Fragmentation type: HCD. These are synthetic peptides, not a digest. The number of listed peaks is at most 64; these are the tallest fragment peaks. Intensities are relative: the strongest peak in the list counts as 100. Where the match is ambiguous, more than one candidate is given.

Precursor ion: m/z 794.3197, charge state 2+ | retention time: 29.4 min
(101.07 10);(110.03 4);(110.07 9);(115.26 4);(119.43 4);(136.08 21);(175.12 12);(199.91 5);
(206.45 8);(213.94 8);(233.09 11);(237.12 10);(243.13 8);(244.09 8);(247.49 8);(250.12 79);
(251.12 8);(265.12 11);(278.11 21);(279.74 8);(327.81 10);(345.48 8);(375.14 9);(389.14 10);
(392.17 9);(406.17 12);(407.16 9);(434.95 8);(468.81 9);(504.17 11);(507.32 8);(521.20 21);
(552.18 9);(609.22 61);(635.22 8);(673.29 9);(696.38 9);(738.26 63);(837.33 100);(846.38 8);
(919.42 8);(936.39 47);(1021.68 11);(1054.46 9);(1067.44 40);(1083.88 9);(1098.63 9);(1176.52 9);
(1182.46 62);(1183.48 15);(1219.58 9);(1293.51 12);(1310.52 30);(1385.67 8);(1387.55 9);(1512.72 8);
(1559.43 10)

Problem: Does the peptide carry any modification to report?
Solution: Yes, the following: carbamidomethylation on C10 and carbamidomethylation on C12.

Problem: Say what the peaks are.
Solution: 175.12 y1, 392.17 y3, 609.22 y5, 738.26 y6, 837.33 y7, 936.39 y8, 1067.44 y9, 1182.46 y10, 1310.52 y11, 278.11 b2, 406.17 b3, 521.20 b4, 1293.51 y11-NH3, 389.14 b3-NH3, 504.17 b4-NH3, 250.12 a2, 244.09 internal QD, 101.07 immonium Q, 136.08 immonium Y

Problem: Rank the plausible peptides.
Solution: NYQDMVVEGC[+57.0215]GC[+57.0215]R, confident

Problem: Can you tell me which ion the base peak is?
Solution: Assignment for m/z 837.33: y7, i.e. the last 7 residues (VEGCGCR), charge 1+.